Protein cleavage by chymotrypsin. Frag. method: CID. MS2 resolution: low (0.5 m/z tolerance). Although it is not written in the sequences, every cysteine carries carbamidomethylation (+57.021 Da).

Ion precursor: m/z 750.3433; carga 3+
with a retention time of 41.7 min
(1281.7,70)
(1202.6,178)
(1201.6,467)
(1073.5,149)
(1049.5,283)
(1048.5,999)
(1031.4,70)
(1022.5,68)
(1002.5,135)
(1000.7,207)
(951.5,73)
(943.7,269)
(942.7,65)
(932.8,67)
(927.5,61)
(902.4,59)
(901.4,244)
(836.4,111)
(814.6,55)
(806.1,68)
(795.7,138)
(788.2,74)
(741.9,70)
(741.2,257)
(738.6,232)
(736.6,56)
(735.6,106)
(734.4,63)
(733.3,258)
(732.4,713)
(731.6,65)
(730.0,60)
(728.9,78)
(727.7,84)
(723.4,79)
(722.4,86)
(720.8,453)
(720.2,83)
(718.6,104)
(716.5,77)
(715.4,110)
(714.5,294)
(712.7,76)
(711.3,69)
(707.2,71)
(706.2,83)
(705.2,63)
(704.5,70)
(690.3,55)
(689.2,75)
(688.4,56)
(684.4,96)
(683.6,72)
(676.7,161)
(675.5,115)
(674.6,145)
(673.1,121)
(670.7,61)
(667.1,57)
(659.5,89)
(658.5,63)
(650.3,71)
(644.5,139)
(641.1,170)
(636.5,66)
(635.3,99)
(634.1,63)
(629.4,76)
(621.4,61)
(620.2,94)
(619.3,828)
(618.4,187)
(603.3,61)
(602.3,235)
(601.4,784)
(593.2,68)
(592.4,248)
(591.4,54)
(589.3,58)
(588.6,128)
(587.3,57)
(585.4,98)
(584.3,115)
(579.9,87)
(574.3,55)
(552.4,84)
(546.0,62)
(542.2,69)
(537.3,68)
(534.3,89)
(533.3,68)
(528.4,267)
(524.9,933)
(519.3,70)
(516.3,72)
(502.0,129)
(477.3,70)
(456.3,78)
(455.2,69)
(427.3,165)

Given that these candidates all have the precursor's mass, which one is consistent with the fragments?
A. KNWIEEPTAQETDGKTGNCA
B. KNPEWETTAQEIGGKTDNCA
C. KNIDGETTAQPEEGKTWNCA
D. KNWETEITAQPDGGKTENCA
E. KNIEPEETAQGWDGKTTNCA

D, which is KNWETEITAQPDGGKTENCA. Matched b and y ion counts: 7 for A, 6 for B, 6 for C, 23 for D and 5 for E.

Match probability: 99%
Peak annotations: 1048.5: y10; 524.9: y10(2+); 601.4: b10(2+); 1201.6: b10; 720.8: b19(3+); 1049.5: y10 isotope; 943.7: b17(2+); 592.4: b10-H2O(2+); 901.4: b7; 1000.7: b18(2+); 1202.6: b10 isotope; 1073.5: b9; 1002.5: b8; 502.0: b8(2+); 836.4: y8; 659.5: b5; 722.4: y6; 951.5: y9; 731.6: y14(2+); 902.4: b7 isotope